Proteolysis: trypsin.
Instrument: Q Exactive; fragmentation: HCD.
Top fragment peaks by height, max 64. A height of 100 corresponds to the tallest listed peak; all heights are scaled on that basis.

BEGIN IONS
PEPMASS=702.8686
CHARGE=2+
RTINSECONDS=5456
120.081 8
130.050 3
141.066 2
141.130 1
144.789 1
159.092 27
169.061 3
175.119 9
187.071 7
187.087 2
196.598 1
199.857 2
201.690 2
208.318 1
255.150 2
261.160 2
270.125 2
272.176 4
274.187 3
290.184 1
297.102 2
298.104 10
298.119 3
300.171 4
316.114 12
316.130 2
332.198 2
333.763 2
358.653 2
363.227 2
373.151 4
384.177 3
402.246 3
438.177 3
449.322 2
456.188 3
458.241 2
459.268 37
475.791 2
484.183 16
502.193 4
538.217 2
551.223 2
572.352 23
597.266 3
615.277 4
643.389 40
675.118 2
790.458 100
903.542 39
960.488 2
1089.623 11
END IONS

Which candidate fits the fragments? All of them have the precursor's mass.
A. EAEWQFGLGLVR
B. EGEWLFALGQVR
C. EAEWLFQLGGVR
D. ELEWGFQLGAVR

B, which is EGEWLFALGQVR. Matched ions (b and y): 2 for A, 13 for B, 2 for C and 6 for D.

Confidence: near certain
Labelled peaks:
790.458 → y7
643.389 → y6
903.542 → y8
459.268 → y4
159.092 → imm(W)
572.352 → y5
484.183 → b4-18
316.114 → b3
1089.623 → y9
298.104 → b3-18
175.119 → y1
120.081 → imm(F)
187.071 → b2
615.277 → b5
272.176 → internal WL-28
373.151 → internal GEW
300.171 → internal WL
502.193 → b4
169.061 → b2-18
597.266 → b5-18
298.119 → internal EW-18
402.246 → y3
274.187 → y2
316.130 → internal EW
332.198 → internal LFA
261.160 → internal LF